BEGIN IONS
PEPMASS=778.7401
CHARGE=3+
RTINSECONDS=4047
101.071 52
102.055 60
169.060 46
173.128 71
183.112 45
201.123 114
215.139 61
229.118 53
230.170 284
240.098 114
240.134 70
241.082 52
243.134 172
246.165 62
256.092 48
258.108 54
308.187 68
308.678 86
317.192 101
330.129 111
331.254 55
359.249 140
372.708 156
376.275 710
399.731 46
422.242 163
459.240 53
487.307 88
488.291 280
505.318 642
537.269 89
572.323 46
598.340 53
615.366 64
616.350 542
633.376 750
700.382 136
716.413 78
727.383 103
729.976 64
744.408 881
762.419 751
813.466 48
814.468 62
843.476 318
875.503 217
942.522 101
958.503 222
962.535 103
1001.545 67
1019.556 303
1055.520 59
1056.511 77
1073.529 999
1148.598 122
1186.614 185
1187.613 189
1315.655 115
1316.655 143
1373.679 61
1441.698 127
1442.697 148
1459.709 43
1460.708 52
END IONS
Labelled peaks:
ion	m/z
y1 +K(tmt)	376.275
y2 +E	505.318
y3 +Q	633.376
y3 2+	317.192
y4 +E	762.419
y5 +L	875.503
y6 +S	962.535
y7 +G	1019.556
y8 +E	1148.598
b5	843.476
b6 +D	958.503
b7 +D	1073.529
b8 +L	1186.614
b9 +E	1315.655
b11 +GS	1459.709
y1-NH3	359.249
y2-H2O	487.307
y2-NH3	488.291
y3-H2O	615.366
y3-NH3	616.350
y3-H2O 2+	308.187
y3-NH3 2+	308.678
y4-H2O	744.408
y4-H2O 2+	372.708
y7-H2O	1001.545
b7-H2O	1055.520
b7-NH3	1056.511
b11-H2O	1441.698
int SL-CO	173.128
int SL-H2O	183.112
int SL	201.123
int LE-CO	215.139
int DL	229.118
int EQ-H2O	240.098
int LE	243.134
int EQ	258.108
immonium Q	101.071
immonium E	102.055
cleaved tag	230.170
b8 M+1	1187.613
b9 M+1	1316.655
b11-H2O M+1	1442.697
b11 M+1	1460.708
Peptide: (tmt)-LE(me)QQTDDLEGSLEQEK(tmt)
Confidence in the match: fairly high
Mods: a TMT 6/10/11-plex tag on the N-terminus, methylation on E2 and a TMT 6/10/11-plex tag on K16 | Molecular formula: C93[13C]8H166N22[15N]2O38 | Calculated mass: 2333.2004 Da | Intensity explained: 86% | Bonds covered: 11 of 15 | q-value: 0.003 | Protein: Myosin, heavy polypeptide 13, skeletal muscle (Myh13, B1AR69)

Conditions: Taxon: Mus musculus. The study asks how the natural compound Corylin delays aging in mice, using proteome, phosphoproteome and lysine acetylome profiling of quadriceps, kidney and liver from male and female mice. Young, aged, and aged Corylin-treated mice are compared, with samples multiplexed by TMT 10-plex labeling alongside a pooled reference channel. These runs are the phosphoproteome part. Sample conditions: strain: C57BL/6J; material: quadriceps muscle; extract: TiO2 phosphopeptide enrichment (acetyl-lysine flow-through); sex: female; mixed groups: young, aged, aged + Corylin, pooled reference. Digestion protease: trypsin. Instrument of acquisition: Orbitrap Fusion Lumos.